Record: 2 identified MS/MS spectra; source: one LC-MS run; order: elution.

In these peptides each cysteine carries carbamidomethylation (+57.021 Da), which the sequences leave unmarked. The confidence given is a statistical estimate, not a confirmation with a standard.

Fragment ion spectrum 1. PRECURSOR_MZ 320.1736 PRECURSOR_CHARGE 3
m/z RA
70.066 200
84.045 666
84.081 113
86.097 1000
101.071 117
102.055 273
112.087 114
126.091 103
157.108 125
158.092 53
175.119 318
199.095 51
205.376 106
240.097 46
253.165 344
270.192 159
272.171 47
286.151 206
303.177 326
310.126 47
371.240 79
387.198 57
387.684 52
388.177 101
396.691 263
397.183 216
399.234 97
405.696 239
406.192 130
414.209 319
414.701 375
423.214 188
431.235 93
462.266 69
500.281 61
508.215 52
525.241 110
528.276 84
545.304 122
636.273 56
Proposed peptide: LREEQQR (prob. 0.99)
Assigned peaks:
m/z 84.045: immonium E-H2O
m/z 86.097: immonium L/I
m/z 101.071: immonium Q
m/z 102.055: immonium E
m/z 112.087: immonium R-NH3
m/z 157.108: y1-H2O
m/z 158.092: y1-NH3
m/z 175.119: y1
m/z 253.165: b2-NH3
m/z 270.192: b2
m/z 286.151: y2-NH3
m/z 303.177: y2
m/z 371.240: a3
m/z 399.234: b3
m/z 414.209: y3-NH3
m/z 414.701: y6-NH3²⁺
m/z 423.214: y6²⁺
m/z 431.235: y3
m/z 500.281: a4
m/z 528.276: b4

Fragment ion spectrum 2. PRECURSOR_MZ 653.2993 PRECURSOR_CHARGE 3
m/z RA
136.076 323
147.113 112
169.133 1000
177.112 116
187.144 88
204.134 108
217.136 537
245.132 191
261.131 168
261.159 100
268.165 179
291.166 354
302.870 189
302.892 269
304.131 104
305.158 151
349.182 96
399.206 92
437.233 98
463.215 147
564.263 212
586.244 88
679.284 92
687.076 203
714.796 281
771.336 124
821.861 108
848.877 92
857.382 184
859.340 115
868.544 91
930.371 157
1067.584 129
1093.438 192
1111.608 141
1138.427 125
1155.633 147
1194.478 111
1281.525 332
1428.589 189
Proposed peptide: LMATLFSTYASADTGDSGK and a sodium ion in place of a proton (+21.982 Da), position not fixed by the fragments (prob. 0.90)
Assigned peaks:
m/z 136.076: immonium Y
m/z 147.113: y1
m/z 204.134: y2
m/z 217.136: a2
m/z 245.132: b2
m/z 261.159: internal LF
m/z 291.166: y3
m/z 304.131: internal MAT
m/z 399.206: b4-H2O
m/z 463.215: y5
m/z 564.263: y6
m/z 714.796: y14²⁺
m/z 771.336: y15²⁺
m/z 821.861: y16²⁺
m/z 848.877: y17-NH3²⁺
m/z 857.382: y17²⁺
m/z 859.340: y9
m/z 930.371: y10
m/z 1093.438: y11
m/z 1194.478: y12
m/z 1281.525: y13
m/z 1428.589: y14

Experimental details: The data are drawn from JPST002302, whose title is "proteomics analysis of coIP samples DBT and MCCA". Sample origin: Mus musculus. For digestion, trypsin was used. Data were collected with HCD fragmentation on Q Exactive.